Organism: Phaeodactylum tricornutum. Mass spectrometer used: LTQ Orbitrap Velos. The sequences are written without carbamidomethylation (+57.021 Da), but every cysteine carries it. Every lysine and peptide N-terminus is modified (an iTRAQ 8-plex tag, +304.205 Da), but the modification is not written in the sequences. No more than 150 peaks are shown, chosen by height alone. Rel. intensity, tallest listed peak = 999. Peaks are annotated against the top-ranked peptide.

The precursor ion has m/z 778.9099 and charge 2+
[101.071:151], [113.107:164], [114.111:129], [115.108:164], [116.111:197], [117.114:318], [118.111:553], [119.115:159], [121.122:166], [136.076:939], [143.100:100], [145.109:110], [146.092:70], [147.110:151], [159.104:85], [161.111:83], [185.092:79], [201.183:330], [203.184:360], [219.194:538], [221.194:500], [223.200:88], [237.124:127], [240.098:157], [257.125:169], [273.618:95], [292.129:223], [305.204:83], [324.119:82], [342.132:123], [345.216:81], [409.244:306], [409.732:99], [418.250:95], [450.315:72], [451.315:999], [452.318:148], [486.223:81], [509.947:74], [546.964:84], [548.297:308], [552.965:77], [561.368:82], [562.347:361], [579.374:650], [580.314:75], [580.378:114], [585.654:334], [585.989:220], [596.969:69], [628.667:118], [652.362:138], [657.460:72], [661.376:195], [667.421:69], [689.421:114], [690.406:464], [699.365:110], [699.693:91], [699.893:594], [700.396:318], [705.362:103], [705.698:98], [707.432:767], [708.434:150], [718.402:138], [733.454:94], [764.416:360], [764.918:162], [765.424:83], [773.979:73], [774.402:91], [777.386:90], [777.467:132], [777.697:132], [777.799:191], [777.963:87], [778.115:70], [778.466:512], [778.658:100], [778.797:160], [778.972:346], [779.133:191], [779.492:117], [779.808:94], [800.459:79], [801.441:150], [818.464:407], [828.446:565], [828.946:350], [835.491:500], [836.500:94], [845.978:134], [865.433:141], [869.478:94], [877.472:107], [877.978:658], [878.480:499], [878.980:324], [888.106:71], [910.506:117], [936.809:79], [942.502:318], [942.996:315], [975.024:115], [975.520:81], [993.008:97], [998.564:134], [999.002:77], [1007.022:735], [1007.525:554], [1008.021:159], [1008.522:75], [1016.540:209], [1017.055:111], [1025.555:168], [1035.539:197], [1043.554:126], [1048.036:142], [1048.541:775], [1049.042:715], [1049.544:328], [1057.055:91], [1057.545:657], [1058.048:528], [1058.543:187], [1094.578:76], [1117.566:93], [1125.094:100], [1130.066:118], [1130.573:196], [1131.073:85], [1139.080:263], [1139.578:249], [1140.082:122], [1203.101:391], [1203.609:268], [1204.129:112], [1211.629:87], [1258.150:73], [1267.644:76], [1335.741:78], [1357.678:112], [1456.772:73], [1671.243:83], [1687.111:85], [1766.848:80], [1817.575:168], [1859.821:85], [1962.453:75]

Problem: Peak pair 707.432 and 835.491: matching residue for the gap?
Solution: For a gap of 128.059, the match is glutamine (Q), with residue mass 128.059.

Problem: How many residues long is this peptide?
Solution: Length: 7 residues.

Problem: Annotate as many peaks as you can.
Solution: 451.315 y1, 579.374 y2, 707.432 y3, 835.491 y4, 418.250 y4(2+), 561.368 y2-18, 562.347 y2-17, 689.421 y3-18, 690.406 y3-17, 818.464 y4-17, 409.732 y4-17(2+), 101.071 imm Q, 113.107 reporter ion, 114.111 reporter ion, 115.108 reporter ion, 116.111 reporter ion, 117.114 reporter ion, 118.111 reporter ion, 119.115 reporter ion, 121.122 reporter ion, 452.318 y1+i, 580.378 y2+i, 708.434 y3+i, 836.500 y4+i

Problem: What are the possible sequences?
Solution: EQCQQQK
Assignment confidence: 0.99
Could also be: nothing close

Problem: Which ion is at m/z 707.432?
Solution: The peak at m/z 707.432 is the ion y3, which here means the last 3 residues (QQK), charge 1+.